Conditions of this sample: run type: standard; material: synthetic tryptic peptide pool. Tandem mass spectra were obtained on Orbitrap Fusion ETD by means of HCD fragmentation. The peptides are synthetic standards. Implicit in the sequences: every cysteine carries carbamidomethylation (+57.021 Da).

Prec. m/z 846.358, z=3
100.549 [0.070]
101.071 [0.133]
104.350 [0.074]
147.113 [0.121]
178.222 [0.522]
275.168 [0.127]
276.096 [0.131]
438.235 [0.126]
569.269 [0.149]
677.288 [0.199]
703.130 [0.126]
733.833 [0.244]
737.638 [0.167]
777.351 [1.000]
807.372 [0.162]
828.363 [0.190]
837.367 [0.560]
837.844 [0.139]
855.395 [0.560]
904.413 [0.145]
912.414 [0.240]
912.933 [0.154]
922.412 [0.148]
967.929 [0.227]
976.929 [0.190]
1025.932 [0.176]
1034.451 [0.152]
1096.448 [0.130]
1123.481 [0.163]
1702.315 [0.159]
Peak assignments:
569.269	y4
807.372	y6
922.412	y7
1123.481	y9
677.288	y11++
733.833	y12++
777.351	y13++
855.395	y15++
912.414	y16++
976.929	y17++
1034.451	y18++
904.413	y7-H2O
967.929	y17-H2O++
1025.932	y18-NH3++
101.071	imm(Q)
Sequences that fit:
* [-17.0265]-QPTCDENGVSLTENSDHTEHQR (99%)
PTMs: cyclisation to pyroglutamate on the N-terminus
Calculated mass: 2536.0521 Da
Explained intensity: 58%
Backbone bonds with an ion: 11 of 21
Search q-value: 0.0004
Measured neutral mass: 2536.052 Da
Order not shown by the fragments: Q1-C4, G8-V9, T12-E13, N14-S15, H17-T18, E19-R22